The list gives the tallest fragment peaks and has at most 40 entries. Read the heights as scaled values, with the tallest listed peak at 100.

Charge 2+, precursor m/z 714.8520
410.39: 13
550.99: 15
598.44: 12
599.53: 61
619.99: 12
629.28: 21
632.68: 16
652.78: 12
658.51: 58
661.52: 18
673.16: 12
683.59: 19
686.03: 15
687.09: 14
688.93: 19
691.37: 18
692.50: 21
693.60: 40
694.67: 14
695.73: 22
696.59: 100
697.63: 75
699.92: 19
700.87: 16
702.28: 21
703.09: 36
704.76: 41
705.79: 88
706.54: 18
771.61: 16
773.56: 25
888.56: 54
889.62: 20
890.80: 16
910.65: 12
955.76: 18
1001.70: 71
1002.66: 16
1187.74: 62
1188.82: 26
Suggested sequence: LQSVLDDPDAAER, 99%
Modified residues: none
Mass error: +0.1 ppm
Matched intensity: 39%
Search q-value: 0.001
Neutral mass: 1427.689 Da
Fragment matches:
- 410.39: b4-H2O
- 550.99: y10 2+
- 658.51: y6
- 705.79: parent-H2O 2+
- 771.61: b7
- 773.56: y7
- 888.56: y8
- 889.62: y8 M+1
- 1001.70: y9
- 1002.66: y9 M+1
- 1187.74: y11
- 1188.82: y11 M+1

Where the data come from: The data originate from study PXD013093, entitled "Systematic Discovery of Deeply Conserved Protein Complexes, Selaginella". Sampled organism(s): Selaginella moellendorffii. Sample conditions: run type: fraction series; material: green tissue; extract: native protein extract, size exclusion chromatography; fraction: SEC fraction 04. Cleaved with trypsin. Spectra were acquired on Orbitrap Fusion Lumos. Fragment m/z values are accurate only to about 0.5.